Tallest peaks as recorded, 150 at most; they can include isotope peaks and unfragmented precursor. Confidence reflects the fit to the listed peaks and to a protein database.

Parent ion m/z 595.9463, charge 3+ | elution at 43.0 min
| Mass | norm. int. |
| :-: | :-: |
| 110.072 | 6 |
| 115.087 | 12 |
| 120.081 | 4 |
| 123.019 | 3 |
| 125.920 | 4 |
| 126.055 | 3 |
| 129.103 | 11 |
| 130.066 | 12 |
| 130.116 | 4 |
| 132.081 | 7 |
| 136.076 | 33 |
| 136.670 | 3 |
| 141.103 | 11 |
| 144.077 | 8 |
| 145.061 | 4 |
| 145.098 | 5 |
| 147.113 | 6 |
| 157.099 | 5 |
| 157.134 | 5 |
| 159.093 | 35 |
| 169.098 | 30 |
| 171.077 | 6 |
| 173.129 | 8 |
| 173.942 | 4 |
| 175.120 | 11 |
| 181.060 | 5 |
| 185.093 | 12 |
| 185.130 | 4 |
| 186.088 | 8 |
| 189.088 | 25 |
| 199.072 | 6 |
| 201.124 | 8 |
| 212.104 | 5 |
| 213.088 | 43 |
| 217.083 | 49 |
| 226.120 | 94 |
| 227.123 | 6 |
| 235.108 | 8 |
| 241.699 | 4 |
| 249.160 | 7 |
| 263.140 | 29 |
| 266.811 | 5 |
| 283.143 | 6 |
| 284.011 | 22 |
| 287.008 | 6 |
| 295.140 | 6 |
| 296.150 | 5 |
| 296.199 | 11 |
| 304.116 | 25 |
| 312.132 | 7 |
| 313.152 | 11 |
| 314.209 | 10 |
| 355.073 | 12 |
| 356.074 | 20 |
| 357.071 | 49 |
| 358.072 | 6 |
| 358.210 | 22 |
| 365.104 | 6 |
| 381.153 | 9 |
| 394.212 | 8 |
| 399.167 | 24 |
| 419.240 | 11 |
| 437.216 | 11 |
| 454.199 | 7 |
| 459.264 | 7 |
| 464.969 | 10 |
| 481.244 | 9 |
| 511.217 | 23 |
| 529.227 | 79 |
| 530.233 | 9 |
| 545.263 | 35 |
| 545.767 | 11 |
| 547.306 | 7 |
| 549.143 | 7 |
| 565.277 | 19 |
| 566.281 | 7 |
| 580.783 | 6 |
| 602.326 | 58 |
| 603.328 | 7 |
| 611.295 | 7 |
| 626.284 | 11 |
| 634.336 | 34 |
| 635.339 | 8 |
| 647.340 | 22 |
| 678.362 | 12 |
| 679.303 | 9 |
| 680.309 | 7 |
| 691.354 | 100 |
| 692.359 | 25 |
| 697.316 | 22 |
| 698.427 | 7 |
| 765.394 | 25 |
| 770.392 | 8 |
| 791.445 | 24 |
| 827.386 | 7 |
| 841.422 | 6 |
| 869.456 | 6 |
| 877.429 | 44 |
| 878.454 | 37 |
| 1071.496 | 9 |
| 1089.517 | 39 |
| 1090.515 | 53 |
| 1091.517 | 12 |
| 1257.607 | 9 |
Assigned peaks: [(263.140, "y2"), (419.240, "y3"), (547.306, "y4"), (634.336, "y5"), (691.354, "y6"), (877.429, "y7"), (1089.517, "y9"), (545.263, "y9 2+"), (580.783, "y10 2+"), (1257.607, "y11"), (217.083, "b2"), (304.116, "b3"), (529.227, "b5"), (626.284, "b6"), (697.316, "b7"), (1071.496, "y9-H2O"), (199.072, "b2-H2O"), (511.217, "b5-H2O"), (679.303, "b7-H2O"), (189.088, "a2"), (295.140, "internal SPQ-H2O"), (313.152, "internal SPQ"), (394.212, "internal PQPA"), (399.167, "internal PDW"), (120.081, "immonium F"), (159.093, "immonium W"), (530.233, "b5 13C"), (545.767, "y9 2+ 13C"), (635.339, "y5 13C"), (680.309, "b7-H2O 13C"), (692.359, "y6 13C")]
Proposed sequence: SESPQPAPDWGSQRPF
Posterior probability: 99%
Other contenders: n/a
Modified residues: none; Chemical formula: C79H112N22O26; Cleavages seen: 11 of 15; Species: Homo sapiens; Measured neutral mass: 1784.817 Da

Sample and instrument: Sample organism: Homo sapiens. Spectra were acquired by HCD fragmentation.